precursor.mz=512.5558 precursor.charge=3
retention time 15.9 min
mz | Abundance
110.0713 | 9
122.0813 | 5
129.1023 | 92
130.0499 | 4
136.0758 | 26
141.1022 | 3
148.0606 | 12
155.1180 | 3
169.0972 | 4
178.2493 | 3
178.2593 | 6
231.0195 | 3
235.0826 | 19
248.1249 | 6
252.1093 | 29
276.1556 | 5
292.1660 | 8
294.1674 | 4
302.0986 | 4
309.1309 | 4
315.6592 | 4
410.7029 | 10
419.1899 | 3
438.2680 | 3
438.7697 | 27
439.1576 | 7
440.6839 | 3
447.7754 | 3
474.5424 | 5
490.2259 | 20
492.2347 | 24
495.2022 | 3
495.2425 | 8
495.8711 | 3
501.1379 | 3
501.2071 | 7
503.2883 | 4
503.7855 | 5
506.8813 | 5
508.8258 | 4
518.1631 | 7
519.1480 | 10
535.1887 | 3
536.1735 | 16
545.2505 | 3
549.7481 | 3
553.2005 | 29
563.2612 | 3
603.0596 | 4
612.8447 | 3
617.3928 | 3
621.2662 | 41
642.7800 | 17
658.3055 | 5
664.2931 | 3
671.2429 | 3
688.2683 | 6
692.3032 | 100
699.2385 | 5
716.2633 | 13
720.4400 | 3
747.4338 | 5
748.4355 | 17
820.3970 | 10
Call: NHGEDYKAMARDE 99%
Formula: C62H94N20O24S
Theoretical neutral mass: 1534.6471 Da
Precursor mass error: -1.0 ppm
Bond coverage: 11 of 12
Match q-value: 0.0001
From protein: Nucleolar protein 16 (NOP16, Q9Y3C1)
Residues: 125-137
Organism: Homo sapiens
Observed mass: 1534.646 Da
Residues whose order the peaks leave open: R11-D12
Peak identities: 110.0713 -> Imm-H | 130.0499 -> y1-H2O | 136.0758 -> Imm-Y | 148.0606 -> y1 | 235.0826 -> b2-NH3 | 252.1093 -> b2 | 292.1660 -> internal YK | 302.0986 -> internal GED | 309.1309 -> b3 | 410.7029 -> y7²⁺ | 419.1899 -> y3 | 439.1576 -> internal HGED | 474.5424 -> y12³⁺ | 490.2259 -> y4 | 492.2347 -> y8²⁺ | 506.8813 -> p-NH3³⁺ | 535.1887 -> b5-H2O | 536.1735 -> b5-NH3 | 549.7481 -> y9²⁺ | 553.2005 -> b5 | 621.2662 -> y5 | 642.7800 -> y11²⁺ | 688.2683 -> a6 | 692.3032 -> y6 | 699.2385 -> b6-NH3 | 716.2633 -> b6 | 820.3970 -> y7

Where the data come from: The sample originates from Homo sapiens. Sample conditions: material: cell lysate affinity pull-down; extract: anti-HA pull-down. Peptides were generated by digestion with Glu-C. Fragment spectra were generated by HCD and measured on Orbitrap Fusion Lumos.